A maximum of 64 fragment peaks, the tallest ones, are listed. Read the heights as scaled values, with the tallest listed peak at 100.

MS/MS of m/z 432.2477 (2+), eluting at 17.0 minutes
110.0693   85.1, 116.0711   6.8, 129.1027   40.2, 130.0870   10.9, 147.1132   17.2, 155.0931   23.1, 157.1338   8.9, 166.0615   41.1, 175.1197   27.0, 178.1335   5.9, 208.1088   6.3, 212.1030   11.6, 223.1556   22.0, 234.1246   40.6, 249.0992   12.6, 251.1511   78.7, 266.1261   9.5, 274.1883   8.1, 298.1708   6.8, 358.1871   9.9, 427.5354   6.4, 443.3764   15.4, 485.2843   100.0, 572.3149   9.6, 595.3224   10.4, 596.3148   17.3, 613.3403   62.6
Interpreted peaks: 485.2843 y4, 251.1511 b2, 613.3403 y5, 175.1197 y1, 223.1556 a2, 596.3148 y5-NH3, 212.1030 internal PN, 266.1261 internal HQ, 274.1883 y2
Rank 1: LHQPNVR
Confidence in the match: fairly confident, 95%
Mods: none | Elemental formula: C37H62N14O10 | Theoretical neutral mass: 862.4773 Da | Share of listed intensity explained: 49% | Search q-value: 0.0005 | Protein match: Peptide chain release factor 3 (prfC, A0A0B7GX67) | Residues: 432-438 | Observed mass: 862.481 Da | Order not shown by the fragments: L1-H2, P4-N5

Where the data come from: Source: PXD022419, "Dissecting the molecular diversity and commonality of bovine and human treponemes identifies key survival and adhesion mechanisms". Experimental condition: material: cell pellet. The digest was prepared with trypsin. Instrument | Q Exactive.